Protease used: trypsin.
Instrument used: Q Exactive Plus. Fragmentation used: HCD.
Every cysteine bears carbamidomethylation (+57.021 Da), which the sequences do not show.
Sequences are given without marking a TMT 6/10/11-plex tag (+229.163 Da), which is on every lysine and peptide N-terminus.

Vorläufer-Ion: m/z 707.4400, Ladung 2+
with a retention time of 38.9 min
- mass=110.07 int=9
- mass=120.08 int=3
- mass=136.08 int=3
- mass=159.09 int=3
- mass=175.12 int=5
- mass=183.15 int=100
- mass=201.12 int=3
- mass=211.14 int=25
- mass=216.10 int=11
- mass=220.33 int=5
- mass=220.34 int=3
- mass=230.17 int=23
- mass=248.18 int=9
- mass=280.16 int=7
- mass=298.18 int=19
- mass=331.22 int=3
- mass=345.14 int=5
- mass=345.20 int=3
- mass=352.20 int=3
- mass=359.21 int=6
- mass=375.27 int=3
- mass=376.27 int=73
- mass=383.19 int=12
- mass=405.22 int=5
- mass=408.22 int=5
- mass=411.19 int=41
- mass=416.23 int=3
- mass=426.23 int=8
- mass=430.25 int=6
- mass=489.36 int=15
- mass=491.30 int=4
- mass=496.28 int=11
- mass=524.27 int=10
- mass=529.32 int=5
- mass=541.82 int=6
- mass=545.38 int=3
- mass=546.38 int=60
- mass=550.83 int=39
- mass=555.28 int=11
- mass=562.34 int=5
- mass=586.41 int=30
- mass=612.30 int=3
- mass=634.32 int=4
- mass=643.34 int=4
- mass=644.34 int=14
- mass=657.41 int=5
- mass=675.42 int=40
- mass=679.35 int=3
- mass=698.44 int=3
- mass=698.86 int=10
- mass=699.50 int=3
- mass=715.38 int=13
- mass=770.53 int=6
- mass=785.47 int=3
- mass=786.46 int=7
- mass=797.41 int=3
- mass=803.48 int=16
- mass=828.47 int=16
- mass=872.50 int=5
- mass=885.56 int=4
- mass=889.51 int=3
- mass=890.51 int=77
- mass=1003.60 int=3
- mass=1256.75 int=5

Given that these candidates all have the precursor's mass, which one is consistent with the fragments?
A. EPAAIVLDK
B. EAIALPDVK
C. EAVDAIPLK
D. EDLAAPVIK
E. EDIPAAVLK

The answer is C. Count the b and y ions that match: 3 for A, 3 for B, 12 for C, 3 for D and 3 for E.

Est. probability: 99%
Assigned peaks: {"376.27": "y1", "586.41": "y3", "230.17": "cleaved tag", "828.47": "b6", "489.36": "y2", "644.34": "b4", "715.38": "b5", "770.53": "y5", "359.21": "b1", "430.25": "b2", "529.32": "b3", "885.56": "y6", "699.50": "y4", "698.44": "prec-H2O++", "331.22": "a1"}